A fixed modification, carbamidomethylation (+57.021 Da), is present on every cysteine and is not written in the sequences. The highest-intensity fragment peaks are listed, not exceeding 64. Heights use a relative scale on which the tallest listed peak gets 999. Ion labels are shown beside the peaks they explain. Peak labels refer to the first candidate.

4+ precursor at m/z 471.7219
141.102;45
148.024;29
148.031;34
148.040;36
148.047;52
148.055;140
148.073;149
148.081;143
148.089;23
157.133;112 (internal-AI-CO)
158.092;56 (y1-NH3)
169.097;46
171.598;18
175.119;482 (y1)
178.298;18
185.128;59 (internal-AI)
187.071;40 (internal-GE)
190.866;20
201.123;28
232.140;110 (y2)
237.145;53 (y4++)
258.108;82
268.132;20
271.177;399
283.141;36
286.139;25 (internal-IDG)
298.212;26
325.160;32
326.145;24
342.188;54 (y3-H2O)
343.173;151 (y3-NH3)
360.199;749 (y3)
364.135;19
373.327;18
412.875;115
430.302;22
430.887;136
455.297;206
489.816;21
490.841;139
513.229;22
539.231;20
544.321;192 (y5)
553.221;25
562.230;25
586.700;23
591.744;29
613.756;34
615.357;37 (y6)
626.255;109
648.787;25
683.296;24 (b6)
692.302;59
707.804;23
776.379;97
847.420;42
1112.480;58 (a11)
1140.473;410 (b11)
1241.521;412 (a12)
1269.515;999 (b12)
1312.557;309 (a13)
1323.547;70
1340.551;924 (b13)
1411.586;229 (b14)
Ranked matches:
#1 DTTTIIDGVGEEAAIQGR and a calcium ion in place of two protons (+37.947 Da), position not fixed by the fragments (toss-up, 40%)
#2 something else (toss-up, 60%)
Precursor neutral mass: 1882.858 Da

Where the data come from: Peptides were generated by digestion with trypsin. Recorded on Orbitrap Fusion Lumos. Peaks come from MaxQuant's processed lists, in which most multiply charged fragments are given as 1+.